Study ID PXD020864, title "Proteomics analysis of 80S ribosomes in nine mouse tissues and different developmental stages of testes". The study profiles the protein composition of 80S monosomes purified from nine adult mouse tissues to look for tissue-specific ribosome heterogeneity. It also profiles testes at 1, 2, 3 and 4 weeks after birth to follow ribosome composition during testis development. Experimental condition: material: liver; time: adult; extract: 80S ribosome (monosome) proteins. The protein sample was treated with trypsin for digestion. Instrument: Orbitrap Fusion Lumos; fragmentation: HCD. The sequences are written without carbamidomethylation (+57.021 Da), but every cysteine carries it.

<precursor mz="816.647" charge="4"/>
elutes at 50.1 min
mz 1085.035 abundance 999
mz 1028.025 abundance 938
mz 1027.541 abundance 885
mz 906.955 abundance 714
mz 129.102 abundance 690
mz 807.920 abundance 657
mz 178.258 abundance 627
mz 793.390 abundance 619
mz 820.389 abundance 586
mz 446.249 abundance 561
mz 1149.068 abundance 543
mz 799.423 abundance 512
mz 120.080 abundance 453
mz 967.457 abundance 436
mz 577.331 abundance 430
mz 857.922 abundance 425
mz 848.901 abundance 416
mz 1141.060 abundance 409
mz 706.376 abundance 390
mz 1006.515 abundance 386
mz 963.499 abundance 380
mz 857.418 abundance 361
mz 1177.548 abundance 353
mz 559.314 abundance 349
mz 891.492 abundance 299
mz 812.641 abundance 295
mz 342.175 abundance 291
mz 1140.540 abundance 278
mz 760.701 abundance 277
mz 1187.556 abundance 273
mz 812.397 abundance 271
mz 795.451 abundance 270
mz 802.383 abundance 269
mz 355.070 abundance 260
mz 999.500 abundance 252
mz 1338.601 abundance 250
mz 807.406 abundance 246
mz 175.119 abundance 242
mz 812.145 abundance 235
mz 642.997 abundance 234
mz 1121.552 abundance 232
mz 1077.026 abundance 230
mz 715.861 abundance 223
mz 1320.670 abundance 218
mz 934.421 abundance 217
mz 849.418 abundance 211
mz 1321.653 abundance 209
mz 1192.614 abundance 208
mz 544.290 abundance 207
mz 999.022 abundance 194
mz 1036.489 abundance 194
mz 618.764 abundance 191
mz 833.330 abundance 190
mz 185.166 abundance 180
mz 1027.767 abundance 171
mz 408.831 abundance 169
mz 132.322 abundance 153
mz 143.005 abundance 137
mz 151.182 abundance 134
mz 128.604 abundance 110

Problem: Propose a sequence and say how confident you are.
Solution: KTETVCTFQDGALVQHQQWDGKESTITR (0.99)

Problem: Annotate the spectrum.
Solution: [(120.08, "immonium F"), (175.12, "y1"), (446.25, "y8++"), (559.31, "b5"), (577.33, "y5"), (706.38, "y6"), (715.86, "y12-H2O++"), (793.39, "y13++"), (802.38, "b7-H2O"), (812.15, "p-H2O++++"), (812.40, "p-NH3++++"), (812.64, "p-NH3++++ M+1"), (820.39, "b7"), (848.90, "y14-NH3++"), (857.42, "y14++"), (857.92, "y14++ M+1"), (891.49, "y8"), (906.96, "y15++"), (963.50, "y16++"), (967.46, "b8"), (999.02, "y17++"), (1006.52, "y9"), (1027.54, "y18++"), (1036.49, "b18++"), (1085.04, "y19++"), (1140.54, "y20-NH3++"), (1149.07, "y20++"), (1192.61, "y10"), (1320.67, "y11"), (1338.60, "b12")]

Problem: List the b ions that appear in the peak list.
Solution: b5, b7, b8, b12 and b18.

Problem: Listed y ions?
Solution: y1, y5, y6, y8, y9, y10, y11, y13, y14, y15, y16, y17, y18, y19 and y20.